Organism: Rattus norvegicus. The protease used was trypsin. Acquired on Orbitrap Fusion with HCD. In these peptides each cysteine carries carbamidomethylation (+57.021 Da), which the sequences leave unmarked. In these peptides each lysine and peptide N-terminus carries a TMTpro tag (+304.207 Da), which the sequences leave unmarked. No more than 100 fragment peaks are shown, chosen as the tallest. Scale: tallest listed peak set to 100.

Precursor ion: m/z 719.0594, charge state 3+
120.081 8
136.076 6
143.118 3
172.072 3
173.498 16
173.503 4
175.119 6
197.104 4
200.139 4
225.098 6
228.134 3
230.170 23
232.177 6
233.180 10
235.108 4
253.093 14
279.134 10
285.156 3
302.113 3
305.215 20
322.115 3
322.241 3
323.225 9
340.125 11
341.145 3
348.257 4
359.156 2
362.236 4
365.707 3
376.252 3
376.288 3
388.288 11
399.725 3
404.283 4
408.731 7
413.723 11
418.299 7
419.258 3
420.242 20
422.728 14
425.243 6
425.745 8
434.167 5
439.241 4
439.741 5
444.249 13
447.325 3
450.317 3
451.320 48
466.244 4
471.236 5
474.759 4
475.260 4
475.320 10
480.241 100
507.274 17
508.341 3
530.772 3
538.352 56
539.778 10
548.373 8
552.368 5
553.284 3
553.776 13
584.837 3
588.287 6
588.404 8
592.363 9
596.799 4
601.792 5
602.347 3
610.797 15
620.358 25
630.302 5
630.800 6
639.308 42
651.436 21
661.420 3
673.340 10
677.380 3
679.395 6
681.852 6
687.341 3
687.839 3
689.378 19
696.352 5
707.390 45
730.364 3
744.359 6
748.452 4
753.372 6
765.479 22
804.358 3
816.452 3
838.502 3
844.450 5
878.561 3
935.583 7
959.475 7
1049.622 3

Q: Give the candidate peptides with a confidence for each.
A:
#1 DSLSHDFNGLNLSK (99%)

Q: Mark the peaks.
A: b6^2+ (480.241); y2 (538.352); y1 (451.320); b4 (707.390); b9^2+ (639.308); b3 (620.358); y4 (765.479); y3 (651.436); b1 (420.242); tag ion (305.215); b4-18 (689.378); b2 (507.274); b8^2+ (610.797); internal-HD (253.093); b5^2+ (422.728); b7^2+ (553.776); b5-18^2+ (413.723); internal-SHD (340.125); a3 (592.363); imm(F) (120.081); b6 (959.475); y6 (935.583); a4 (679.395); internal-SH (225.098); b9-17^2+ (630.800); b11-17^2+ (744.359); b6-18^2+ (471.236); b9-18^2+ (630.302); b8-18^2+ (601.792); internal-DFNG (434.167); b5 (844.450); internal-SH-28 (197.104); y4-17 (748.452); internal-LN-28 (200.139); internal-LN (228.134); internal-NGL (285.156); a5 (816.452); y5 (878.561); b3-18 (602.347); internal-NG (172.072); b10-17^2+ isotope (687.839); internal-SHD-18 (322.115); y7 (1049.622); b10-17^2+ (687.341)

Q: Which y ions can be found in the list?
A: y1, y2, y3, y4, y5, y6 and y7.

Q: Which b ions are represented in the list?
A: b1, b2, b3, b4, b5, b6, b7, b8 and b9.